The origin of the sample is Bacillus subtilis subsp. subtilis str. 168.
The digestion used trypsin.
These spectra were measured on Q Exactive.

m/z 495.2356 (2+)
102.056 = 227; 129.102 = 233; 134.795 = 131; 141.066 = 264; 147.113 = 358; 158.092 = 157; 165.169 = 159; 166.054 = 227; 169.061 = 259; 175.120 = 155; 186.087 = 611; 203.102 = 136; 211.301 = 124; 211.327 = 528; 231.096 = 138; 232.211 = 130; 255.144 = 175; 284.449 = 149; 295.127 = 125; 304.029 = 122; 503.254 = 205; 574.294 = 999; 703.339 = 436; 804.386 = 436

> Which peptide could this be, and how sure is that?
- ANTEAEQAR, 0.99

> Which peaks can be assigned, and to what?
102.06 is E immonium | 158.09 is a2 | 169.06 is b2-17 | 175.12 is y1 | 186.09 is b2 | 203.10 is int TE-28 | 231.10 is int TE | 503.25 is y4 | 574.29 is y5 | 703.34 is y6 | 804.39 is y7